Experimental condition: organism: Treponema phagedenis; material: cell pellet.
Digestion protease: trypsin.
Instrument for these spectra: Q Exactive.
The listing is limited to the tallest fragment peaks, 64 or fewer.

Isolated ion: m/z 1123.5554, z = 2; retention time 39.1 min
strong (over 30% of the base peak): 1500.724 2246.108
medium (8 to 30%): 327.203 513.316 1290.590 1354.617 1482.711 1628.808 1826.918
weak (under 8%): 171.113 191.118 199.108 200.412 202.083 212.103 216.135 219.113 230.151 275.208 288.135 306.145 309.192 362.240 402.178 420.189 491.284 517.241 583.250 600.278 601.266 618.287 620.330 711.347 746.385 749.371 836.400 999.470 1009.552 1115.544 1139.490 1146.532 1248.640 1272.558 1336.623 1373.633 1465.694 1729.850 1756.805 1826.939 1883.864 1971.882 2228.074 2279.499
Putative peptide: AFSNPTKPIGSFYSEEESKK (secure)
Mods: none
Monoisotopic mass: 2245.0903 Da
Bonds covered: 15 of 19
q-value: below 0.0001
Protein match: Carbamate kinase (yqeA, A0A0B7GV03)
Protein positions: 121-140
Matched peaks: 171.113 int(IG), 191.118 a2, 199.108 int(PT), 202.083 int(SN), 212.103 int(NP), 216.135 int(SK), 219.113 b2, 230.151 int(TK), 275.208 y2, 288.135 b3-H2O, 306.145 b3, 309.192 int(PTK-H2O), 327.203 int(PTK), 362.240 y3, 402.178 b4-H2O, 420.189 b4, 491.284 y4, 517.241 b5, 600.278 b6-H2O, 601.266 b6-NH3, 618.287 b6, 620.330 y5, 746.385 b7, 749.371 y6, 836.400 y7, 999.470 y8, 1146.532 y9, 1290.590 y11, 1482.711 y13-H2O, 1500.724 y13, 1628.808 y14, 1729.850 y15, 1826.918 y16, 1971.882 b18, 2246.108 prec